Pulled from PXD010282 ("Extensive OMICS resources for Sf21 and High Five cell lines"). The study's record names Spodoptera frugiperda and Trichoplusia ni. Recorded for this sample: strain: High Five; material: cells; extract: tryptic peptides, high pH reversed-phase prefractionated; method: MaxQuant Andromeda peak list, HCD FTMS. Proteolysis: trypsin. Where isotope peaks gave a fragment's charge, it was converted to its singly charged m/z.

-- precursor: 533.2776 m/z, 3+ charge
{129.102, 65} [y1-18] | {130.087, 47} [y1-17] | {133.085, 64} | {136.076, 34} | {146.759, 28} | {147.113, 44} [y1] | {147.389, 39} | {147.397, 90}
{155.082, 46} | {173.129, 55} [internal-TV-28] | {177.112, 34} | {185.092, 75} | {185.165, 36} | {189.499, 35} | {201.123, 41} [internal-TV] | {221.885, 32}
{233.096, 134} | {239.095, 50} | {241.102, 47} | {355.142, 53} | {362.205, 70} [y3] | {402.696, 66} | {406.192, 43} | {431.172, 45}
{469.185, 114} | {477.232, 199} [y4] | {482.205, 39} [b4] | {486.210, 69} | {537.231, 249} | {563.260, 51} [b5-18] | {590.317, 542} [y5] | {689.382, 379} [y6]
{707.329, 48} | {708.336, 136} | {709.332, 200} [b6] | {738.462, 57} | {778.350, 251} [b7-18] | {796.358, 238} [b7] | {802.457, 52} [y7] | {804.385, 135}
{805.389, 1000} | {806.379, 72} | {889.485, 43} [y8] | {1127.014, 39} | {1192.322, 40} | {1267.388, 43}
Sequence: NEHTVQSLVLDTNK
Estimated confidence: very strong
PTMs: none; Elemental formula: C67H112N20O25; Bonds covered: 8 of 13; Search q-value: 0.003; Species: Trichoplusia ni; Measured neutral mass: 1596.811 Da; Specificity: one end was not made by the enzyme; Stretches of unproven order: N1-T4, V5-Q6, T12-N13